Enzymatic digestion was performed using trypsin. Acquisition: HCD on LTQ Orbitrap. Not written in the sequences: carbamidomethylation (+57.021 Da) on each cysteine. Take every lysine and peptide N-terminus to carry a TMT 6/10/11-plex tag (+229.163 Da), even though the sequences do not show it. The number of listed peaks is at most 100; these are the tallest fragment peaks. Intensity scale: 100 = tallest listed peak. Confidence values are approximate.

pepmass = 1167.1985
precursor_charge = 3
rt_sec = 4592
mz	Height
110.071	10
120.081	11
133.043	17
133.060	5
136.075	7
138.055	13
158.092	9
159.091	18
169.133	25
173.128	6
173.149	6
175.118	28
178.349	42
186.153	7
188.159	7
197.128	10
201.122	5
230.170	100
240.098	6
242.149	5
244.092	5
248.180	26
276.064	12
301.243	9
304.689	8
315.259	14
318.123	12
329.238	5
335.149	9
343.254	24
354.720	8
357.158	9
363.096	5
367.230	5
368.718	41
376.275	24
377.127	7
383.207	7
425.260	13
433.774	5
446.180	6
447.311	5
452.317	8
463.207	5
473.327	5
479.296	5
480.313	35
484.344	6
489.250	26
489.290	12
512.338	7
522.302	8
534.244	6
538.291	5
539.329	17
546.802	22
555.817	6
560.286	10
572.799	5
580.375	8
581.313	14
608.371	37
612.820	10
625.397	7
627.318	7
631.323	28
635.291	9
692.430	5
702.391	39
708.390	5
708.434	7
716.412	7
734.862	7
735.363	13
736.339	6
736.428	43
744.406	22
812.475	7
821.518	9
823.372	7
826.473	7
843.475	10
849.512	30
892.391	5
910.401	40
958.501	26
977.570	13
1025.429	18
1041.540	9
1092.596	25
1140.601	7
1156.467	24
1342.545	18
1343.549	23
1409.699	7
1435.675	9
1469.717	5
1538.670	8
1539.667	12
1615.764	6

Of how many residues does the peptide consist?
Residues: 27.

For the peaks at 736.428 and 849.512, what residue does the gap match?
The separation is 113.084, consistent with leucine or isoleucine (L/I) at residue mass 113.084.

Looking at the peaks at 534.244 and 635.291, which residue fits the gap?
The peaks are 101.047 apart, matching threonine (T) with residue mass 101.048.

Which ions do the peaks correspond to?
immonium H 110.071 | immonium F 120.081 | immonium C(cam) 133.043 | y1-NH3 158.092 | immonium W 159.091 | internal PV-CO 169.133 | internal SI-CO 173.128 | y1 175.118 | internal PV 197.128 | internal SI 201.122 | tag ion 230.170 | internal QL 242.149 | internal QD 244.092 | internal DC 276.064 | b3++ 304.689 | a1 315.259 | y2-NH3 318.123 | y2 335.149 | b1 343.254 | internal CPV 357.158 | internal SDC 363.096 | b4++ 368.718 | internal PVW 383.207 | b5++ 425.260 | y3-NH3 446.180 | a2 452.317 | y3 463.207 | b2 480.313 | b6++ 489.290 | y4 534.244 | b7-NH3++ 538.291 | b7++ 546.802 | a3 580.375 | b3 608.371 | y5 635.291 | a4 708.434 | b10-H2O++ 734.862 | b10-H2O++ M+1 735.363 | y6 736.339 | b4 736.428 | a5 821.518 | y7 823.372 | b5 849.512 | y8-H2O 892.391 | y8 910.401 | b6 977.570 | y9 1025.429 | b7 1092.596 | y10 1156.467 | y11 1342.545 | y11 M+1 1343.549 | y13 1538.670 | y13 M+1 1539.667

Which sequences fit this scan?
LHQQLQDCFSISDCPVWMDSSTTAQCR (confidence 90%)

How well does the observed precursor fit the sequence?
Theoretical m/z 1167.1949; mass error +3.1 ppm.

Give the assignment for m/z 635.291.
The peak at m/z 635.291 is assigned to y5, which represents the last 5 residues (TAQCR), charge 1+.

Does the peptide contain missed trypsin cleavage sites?
None were missed.